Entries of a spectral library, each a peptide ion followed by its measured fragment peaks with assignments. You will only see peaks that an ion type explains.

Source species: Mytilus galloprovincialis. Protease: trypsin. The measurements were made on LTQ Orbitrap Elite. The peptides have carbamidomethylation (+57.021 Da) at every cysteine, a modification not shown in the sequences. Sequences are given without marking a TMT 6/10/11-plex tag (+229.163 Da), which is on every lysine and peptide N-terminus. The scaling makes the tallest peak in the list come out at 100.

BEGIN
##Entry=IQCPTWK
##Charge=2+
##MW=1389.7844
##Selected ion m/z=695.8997
230.170|100.0 (cleaved tag)
315.259|13.8 (a1)
343.254|18.5 (b1)
359.139|2.5 (int(CPT))
376.276|34.4 (y1)
443.319|2.9 (a2)
471.313|17.6 (b2)
562.354|13.8 (y2)
603.352|14.3 (a3)
631.343|13.9 (b3)
663.404|3.4 (y3)
760.456|42.8 (y4)
801.449|6.8 (a5)
829.443|10.9 (b5)
920.486|18.2 (y5)
1048.540|10.2 (y6)
END
Reliability: 99%

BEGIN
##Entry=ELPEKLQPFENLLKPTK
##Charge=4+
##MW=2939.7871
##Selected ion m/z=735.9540
120.081|14.0 (imm. F)
230.170|98.5 (cleaved tag)
331.218|10.1 (a1)
359.212|29.7 (b1)
376.276|16.8 (y1)
472.296|18.9 (b2)
477.324|14.6 (y2)
574.375|100.0 (y3)
698.394|14.3 (b4)
931.632|15.6 (y4)
1644.997|15.4 (y10)
END
Reliability: 99%

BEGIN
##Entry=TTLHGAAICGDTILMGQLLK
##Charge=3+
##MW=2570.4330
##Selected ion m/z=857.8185
110.071|29.2 (imm. H)
230.170|78.3 (cleaved tag)
376.276|94.2 (y1)
489.359|91.7 (y2)
545.350|56.3 (b3)
602.445|35.8 (y3)
682.407|40.6 (b4)
770.491|13.5 (y5-NH3)
787.526|100.0 (y5)
810.467|29.1 (b6)
881.505|54.7 (b7)
918.569|70.0 (y6)
994.581|27.0 (b8)
1031.648|74.0 (y7)
END
Reliability: 99%